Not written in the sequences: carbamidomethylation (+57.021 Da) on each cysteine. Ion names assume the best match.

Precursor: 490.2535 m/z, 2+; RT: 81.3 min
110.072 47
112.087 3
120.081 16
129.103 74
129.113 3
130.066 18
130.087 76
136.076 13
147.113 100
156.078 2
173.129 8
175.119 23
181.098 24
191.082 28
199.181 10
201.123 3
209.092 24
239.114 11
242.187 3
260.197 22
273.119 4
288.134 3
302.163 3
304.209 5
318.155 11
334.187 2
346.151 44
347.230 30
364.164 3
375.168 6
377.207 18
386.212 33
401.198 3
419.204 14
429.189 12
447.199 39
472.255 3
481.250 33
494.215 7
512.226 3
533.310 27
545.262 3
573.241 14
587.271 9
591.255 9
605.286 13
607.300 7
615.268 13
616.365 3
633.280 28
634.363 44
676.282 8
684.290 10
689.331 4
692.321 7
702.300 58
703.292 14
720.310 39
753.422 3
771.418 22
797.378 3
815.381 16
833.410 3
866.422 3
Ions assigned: y1 +K 147.113; y2 +L 260.197; y3 +S 347.230; y4 +W 533.310; y5 +T 634.363; y6 +H 771.418; y6(2+) 386.212; b2 +[-17.0265]-QP 209.092; b3 +H 346.151; b4 +T 447.199; b5 +W 633.280; b6 +S 720.310; y1-18 129.103; y1-17 130.087; y2-18 242.187; y6-18(2+) 377.207; b2-18 191.082; b4-18 429.189; b5-18 615.268; b6-18 702.300; b6-17 703.292; b7-18 815.381; a2 181.098; a3 318.155; a4 419.204; a5 605.286; a6 692.321; prec-18(2+) 481.250; internal SL-28 173.129; internal SL 201.123; internal HT 239.114; internal TW 288.134; internal TWS 375.168; internal HTWS 512.226; imm(H) 110.072
Ranking:
1. [-17.0265]-QPHTWSLK	0.99
Molecular formula: C46H66N12O12 | Theoretical neutral mass: 978.4923 Da | Backbone bonds with an ion: 6 of 7 | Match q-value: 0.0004 | Organism: Gallus gallus | Observed mass: 978.492 Da | Stretches of unproven order: Q1-P2

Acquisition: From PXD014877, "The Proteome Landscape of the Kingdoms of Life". Peptides were produced with trypsin as the protease. Fragment spectra were generated by HCD and measured on Q Exactive.